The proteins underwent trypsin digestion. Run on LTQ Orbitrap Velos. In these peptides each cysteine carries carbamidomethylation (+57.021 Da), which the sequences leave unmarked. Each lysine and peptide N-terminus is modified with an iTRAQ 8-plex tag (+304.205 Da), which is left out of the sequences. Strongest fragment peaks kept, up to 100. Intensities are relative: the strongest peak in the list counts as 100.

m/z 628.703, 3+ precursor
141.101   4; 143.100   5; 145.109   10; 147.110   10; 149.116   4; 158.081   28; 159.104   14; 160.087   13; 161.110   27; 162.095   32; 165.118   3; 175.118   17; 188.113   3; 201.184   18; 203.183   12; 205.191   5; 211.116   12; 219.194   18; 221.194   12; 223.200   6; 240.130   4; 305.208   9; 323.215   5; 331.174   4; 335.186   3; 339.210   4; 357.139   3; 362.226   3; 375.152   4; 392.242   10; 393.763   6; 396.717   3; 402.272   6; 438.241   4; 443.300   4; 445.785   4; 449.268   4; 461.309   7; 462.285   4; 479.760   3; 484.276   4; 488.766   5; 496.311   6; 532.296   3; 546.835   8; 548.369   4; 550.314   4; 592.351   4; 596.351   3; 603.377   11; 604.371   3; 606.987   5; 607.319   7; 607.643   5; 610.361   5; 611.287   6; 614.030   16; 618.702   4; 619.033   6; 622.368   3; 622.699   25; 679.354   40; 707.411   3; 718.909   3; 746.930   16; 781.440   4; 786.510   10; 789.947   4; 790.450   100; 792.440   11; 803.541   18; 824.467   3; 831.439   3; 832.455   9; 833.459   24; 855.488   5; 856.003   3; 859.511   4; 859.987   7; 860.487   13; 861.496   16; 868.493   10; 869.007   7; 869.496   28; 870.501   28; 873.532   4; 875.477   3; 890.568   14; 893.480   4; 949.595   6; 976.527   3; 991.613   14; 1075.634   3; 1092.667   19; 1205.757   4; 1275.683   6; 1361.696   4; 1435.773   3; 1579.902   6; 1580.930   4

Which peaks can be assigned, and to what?
679.354 -> b4+, 622.699 -> precursor-H2O+++, 1092.667 -> y7+, 803.541 -> y4+, 175.118 -> y1+, 746.930 -> y11++, 890.568 -> y5+, 991.613 -> y6+, 792.440 -> b5+, 603.377 -> y8++, 392.242 -> b1+, 786.510 -> y4-NH3+, 546.835 -> y7++, 402.272 -> y4++, 496.311 -> y6++, 393.763 -> y4-NH3++, 855.488 -> b11++, 873.532 -> y5-NH3+, 550.314 -> b3+, 893.480 -> b6+, 445.785 -> y5++, 1205.757 -> y8+, 449.268 -> b2+, 875.477 -> b6-H2O+, 1075.634 -> y7-NH3+, 532.296 -> b3-H2O+, 976.527 -> b7-H2O+

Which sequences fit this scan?
SGTEITTSPVKR (prob. 99%)

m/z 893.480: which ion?
Assignment for m/z 893.480: b6+, i.e. the first 6 residues (SGTEIT), charge 1+.

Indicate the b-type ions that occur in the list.
b1, b2, b3, b4, b5, b6 and b11.